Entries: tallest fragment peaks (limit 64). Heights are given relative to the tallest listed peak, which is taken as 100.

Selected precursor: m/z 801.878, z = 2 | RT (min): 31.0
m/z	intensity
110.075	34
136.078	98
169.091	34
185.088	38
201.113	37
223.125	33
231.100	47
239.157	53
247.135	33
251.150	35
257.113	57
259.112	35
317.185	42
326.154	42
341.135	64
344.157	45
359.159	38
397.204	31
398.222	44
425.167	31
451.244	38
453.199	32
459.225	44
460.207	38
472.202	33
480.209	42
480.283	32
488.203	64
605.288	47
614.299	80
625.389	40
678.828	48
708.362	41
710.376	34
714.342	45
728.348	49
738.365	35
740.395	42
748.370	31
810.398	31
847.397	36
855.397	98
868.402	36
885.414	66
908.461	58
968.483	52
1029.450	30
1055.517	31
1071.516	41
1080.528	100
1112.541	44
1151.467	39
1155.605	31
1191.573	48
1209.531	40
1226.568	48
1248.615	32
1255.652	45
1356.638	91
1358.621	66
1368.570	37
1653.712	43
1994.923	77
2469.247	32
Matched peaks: internal FIH at 398.22; b11-H2O++ at 605.29; b11++ at 614.30; b12++ at 678.83; b13++ at 728.35; internal PDQFIH at 738.37; b6 at 748.37; y8 at 855.40; b7-NH3 at 868.40; b7 at 885.41; y9 at 968.48; b9 at 1055.52; b10 at 1112.54; y11-NH3 at 1226.57; b12 at 1356.64; y12 at 1358.62
What it could be:
1. FPDQFIHLGGDEVE | confident
PTMs: none
Formula: C73H103N17O24
Calculated mass: 1601.7362 Da
Intensity explained: 29%
Bonds covered: 9 of 13
Observed mass: 1601.741 Da

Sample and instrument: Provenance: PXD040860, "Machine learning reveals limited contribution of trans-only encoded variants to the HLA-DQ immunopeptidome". The sample was prepared from Homo sapiens. No protease was used to prepare these peptides. Instrument for these spectra: TripleTOF 5600.